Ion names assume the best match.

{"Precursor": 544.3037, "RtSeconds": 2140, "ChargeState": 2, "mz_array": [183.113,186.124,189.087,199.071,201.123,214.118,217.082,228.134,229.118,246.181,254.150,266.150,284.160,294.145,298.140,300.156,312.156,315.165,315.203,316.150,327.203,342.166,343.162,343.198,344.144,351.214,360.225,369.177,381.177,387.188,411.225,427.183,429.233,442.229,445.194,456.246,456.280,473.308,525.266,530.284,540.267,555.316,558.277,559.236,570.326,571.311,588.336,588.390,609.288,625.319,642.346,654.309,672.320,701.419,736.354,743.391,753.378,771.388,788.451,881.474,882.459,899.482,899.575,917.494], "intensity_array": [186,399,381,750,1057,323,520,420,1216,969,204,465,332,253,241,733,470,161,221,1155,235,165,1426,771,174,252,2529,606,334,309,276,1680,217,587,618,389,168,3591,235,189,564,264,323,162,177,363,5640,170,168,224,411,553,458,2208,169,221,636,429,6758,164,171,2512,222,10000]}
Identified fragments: y2 +VK (246.18); y3 +N (360.23); y4 +L (473.31); y5 +D (588.34); y6 +I (701.42); y6++ (351.21); y7 +S (788.45); y8 +E (917.49); b3 +AVE (300.16); b4 +S (387.19); y3-NH3 (343.20); y4-NH3 (456.28); y5-H2O (570.33); y5-NH3 (571.31); y8-H2O (899.48); b4-H2O (369.18); int. SI-H2O (183.11); int. NV-CO (186.12); int. ES-CO (189.09); int. ES-H2O (199.07); int. SI (201.12); int. NV (214.12); int. ES (217.08); int. LN (228.13); int. VE (229.12); int. VES-H2O (298.14); int. VES (316.15); int. LNV (327.20); int. DLN (343.16); int. VESI (429.23); int. DLNV (442.23); int. ESID (445.19); int. IDLN (456.25)
Proposed peptide: AVESIDLNVK [very high]
PTMs: none | Molecular formula: C47H82N12O17 | Calculated mass: 1086.5921 Da | Mass error: +0.7 ppm | Matched intensity: 82% | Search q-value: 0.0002 | From protein: LipD protein, putative (CT2049, Q8KAV2) | Protein positions: 160-169 | Organism: Chlorobaculum tepidum | Neutral mass: 1086.593 Da | Order not fixed by the main ion series: A1-V2, V9-K10

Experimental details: The sample was obtained from Chlorobaculum tepidum TLS. Experimental condition: material: extracellular sulfur globules; time: 20 hours post incubation. Cleaved with trypsin. Acquired with HCD fragmentation.